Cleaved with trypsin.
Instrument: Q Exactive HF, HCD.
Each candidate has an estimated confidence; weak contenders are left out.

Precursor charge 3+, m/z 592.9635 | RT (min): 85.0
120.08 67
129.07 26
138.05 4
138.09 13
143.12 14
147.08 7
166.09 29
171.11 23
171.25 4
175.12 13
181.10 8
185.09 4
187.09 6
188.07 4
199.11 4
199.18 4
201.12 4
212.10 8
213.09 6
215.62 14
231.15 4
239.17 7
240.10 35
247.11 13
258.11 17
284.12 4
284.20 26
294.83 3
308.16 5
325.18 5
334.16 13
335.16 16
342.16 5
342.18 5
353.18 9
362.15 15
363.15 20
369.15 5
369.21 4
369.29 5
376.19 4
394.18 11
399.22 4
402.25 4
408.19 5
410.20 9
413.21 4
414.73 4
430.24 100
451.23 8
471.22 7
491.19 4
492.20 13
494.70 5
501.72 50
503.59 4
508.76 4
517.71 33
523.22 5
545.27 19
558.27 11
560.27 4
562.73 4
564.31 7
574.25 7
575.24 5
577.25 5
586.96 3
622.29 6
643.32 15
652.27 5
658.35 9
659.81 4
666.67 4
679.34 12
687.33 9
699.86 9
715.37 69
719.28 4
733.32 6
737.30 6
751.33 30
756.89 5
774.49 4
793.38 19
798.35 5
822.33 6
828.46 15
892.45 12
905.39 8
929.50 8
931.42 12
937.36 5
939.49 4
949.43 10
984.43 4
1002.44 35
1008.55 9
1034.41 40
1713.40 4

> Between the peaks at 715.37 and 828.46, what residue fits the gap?
Measured gap 113.09 versus residue mass 113.08: a match to leucine or isoleucine (L/I).

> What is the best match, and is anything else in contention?
* VM[Oxidation]FLDEPTLGLDPASR - 99%

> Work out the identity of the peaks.
175.12	y1
430.24	y4
215.62	y4^2
545.27	y5
658.35	y6
715.37	y7
828.46	y8
414.73	y8^2
929.50	y9
247.11	b2
394.18	b3
622.29	b5
751.33	b6
949.43	b8
413.21	y4-17
1008.55	y10-18
756.89	y14-18^2
687.33	b6-64
733.32	b6-18
931.42	b8-18
586.96	prec-18^3
284.12	internal-DPA
284.20	internal-LGL
369.21	internal-PTLG
376.19	internal-FLD
399.22	internal-LGLD
408.19	internal-M[Oxidation]FL
523.22	internal-M[Oxidation]FLD
120.08	F immonium

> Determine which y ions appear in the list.
y1, y4, y5, y6, y7, y8 and y9.

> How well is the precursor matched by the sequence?
The theoretical m/z is 592.9661, which gives an error of -4.3 ppm.

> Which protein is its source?
ABC efflux transporter, ATP-binding protein, Drug Exporter-1 (DrugE1) Family (NVIE_025090, A0A060HMQ6), residues 154 to 169.

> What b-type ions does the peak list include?
b2, b3, b5, b6 and b8.